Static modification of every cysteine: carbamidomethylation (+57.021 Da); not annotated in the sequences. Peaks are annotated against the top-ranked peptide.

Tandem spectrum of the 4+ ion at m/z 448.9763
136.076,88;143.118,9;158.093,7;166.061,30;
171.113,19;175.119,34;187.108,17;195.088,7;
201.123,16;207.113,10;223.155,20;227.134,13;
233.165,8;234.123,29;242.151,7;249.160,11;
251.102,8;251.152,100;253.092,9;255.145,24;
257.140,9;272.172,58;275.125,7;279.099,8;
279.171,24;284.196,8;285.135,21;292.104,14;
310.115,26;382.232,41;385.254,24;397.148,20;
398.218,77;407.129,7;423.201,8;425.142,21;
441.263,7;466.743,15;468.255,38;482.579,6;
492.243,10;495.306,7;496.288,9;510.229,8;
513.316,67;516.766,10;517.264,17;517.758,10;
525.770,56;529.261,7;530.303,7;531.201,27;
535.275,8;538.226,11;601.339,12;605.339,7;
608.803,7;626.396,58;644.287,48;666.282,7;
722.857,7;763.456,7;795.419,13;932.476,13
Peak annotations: {"y1 +R": 175.119, "y2 +P": 272.172, "y3 +I": 385.254, "y4 +Q": 513.316, "y5 +L": 626.396, "y6 +H": 763.456, "y6++": 382.232, "y8++ +GD": 468.255, "y9++ +D": 525.770, "b2 +IH": 251.152, "b3 +F": 398.218, "b4 +M": 529.261, "b5 +D": 644.287, "y1-NH3": 158.093, "y2-NH3": 255.145, "y4-H2O": 495.306, "y4-NH3": 496.288, "y9-H2O++": 516.766, "y9-NH3++": 517.264, "a2": 223.155, "LQ internal": 242.151, "DH internal": 253.092, "HF-CO internal": 257.140, "HF internal": 285.135, "GDH internal": 310.115, "GDHL internal": 423.201, "DGDH internal": 425.142, "HFMD internal": 531.201}
Proposed sequence: IHFMDVDGDHLQIPR, very high, 99%
Formula: C79H121N23O23S; Calculated mass: 1791.8726 Da; Precursor error: +1.9 ppm; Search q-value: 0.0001; Protein match: Palmitoyl-protein thioesterase 1 (ppt-1, Q20390); Residues: 271-285; Taxon: Caenorhabditis elegans

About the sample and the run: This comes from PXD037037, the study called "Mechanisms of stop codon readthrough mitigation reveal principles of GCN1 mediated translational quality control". The study's record names Caenorhabditis elegans and Homo sapiens. Proteolysis was carried out with trypsin. Precursors were fragmented using HCD; instrument: Q Exactive HF.